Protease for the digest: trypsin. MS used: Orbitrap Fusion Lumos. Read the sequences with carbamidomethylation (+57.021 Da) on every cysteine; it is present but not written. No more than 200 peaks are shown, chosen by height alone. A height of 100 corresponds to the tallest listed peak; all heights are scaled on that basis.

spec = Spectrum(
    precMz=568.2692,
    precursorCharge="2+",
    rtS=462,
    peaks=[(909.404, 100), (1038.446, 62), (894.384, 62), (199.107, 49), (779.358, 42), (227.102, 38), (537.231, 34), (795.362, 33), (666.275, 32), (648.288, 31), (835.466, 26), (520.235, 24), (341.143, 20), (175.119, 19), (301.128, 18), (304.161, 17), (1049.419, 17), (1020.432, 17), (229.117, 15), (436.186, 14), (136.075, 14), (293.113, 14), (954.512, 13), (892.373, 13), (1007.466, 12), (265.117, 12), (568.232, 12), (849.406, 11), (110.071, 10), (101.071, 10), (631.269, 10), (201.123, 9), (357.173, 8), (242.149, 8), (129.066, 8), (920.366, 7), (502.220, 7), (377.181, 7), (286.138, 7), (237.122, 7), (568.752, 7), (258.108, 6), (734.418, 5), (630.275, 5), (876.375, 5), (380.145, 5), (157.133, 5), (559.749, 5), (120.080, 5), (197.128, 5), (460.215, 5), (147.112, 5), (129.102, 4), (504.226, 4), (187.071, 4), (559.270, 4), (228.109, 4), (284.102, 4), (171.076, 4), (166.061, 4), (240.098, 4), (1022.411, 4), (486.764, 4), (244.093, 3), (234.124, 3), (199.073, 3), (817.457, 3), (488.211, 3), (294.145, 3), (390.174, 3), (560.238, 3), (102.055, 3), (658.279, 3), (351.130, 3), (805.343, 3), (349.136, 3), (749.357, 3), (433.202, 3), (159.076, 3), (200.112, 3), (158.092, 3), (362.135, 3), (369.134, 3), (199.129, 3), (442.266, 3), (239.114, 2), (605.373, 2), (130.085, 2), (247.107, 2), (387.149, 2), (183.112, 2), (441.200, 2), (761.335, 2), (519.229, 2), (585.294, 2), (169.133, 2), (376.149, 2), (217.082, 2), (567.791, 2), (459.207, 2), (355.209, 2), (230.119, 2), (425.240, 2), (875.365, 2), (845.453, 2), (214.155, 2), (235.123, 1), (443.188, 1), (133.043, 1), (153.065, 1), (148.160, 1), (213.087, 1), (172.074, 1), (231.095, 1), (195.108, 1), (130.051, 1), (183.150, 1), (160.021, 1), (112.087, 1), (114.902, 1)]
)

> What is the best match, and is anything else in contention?
GALDLETCEK
Est. probability: 99%

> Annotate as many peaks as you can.
a2 = 101.071, imm E = 102.055, b2 = 129.066, y1-H2O = 129.102, y1-NH3 = 130.085, imm C(cam) = 133.043, y1 = 147.112, a3 = 214.155, b3 = 242.149, b4 = 357.173, y3 = 436.186, int(DLET) = 459.207, y4 = 537.231, p-NH3 2+ = 559.749, y5 = 666.275, y6 = 779.358, y7-H2O = 876.375, y7 = 894.384, y8 = 1007.466

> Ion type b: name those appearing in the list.
b2, b3 and b4.

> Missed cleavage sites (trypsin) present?
None were missed.

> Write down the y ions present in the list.
y1, y3, y4, y5, y6, y7 and y8.